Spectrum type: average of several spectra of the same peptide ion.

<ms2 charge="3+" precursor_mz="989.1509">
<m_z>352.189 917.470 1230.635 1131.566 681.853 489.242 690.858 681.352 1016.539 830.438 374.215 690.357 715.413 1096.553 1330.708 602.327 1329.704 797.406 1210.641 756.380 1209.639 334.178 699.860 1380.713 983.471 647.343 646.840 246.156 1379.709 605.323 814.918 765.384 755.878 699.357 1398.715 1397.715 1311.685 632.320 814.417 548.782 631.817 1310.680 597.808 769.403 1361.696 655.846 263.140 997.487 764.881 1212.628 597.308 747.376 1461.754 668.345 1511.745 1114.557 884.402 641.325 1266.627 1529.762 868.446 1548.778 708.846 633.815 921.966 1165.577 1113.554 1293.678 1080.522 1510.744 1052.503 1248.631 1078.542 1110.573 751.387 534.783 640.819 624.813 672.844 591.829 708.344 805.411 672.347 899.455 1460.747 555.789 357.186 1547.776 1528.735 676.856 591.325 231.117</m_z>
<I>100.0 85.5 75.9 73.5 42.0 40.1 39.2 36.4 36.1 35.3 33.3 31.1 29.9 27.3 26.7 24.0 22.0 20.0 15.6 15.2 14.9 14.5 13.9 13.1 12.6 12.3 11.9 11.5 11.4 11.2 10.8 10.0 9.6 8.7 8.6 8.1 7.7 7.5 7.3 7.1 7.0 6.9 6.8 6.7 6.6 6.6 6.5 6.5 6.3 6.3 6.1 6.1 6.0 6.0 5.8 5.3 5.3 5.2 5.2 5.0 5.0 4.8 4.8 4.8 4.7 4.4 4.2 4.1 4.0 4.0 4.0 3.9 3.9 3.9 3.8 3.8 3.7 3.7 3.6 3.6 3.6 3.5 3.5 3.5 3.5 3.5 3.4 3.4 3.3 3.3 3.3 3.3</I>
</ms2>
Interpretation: VLDDTM(+15.99)AVAD(+43.99)ILTSMVVDVSDLLDQAR, probability 0.95
Elemental formula: C124H209N31O48S2
Explained intensity: 47%
Ions assigned: y8 = 917.470, y11 = 1230.635, y10 = 1131.566, y4 = 489.242, y9 = 1016.539, y7 = 830.438, y3 = 374.215, y6 = 715.413, y12 isotope = 1330.708, y5 = 602.327, y12 = 1329.704, b8-CH4SO = 797.406, prec-NH3³⁺ = 983.471, y2 = 246.156, y14-H2O²⁺ = 765.384, y12-H2O = 1311.685, y11-H2O = 1212.628, y13 isotope = 1461.754, y10-H2O isotope = 1114.557, y14-H2O = 1529.762, b9-CH4SO = 868.446, y14 isotope = 1548.778, y10-H2O = 1113.554, y8-H2O = 899.455, y13 = 1460.747, y3-NH3 = 357.186, y14 = 1547.776, internal MV = 231.117

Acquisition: The origin of the sample is Escherichia coli. Fragmentation type: HCD.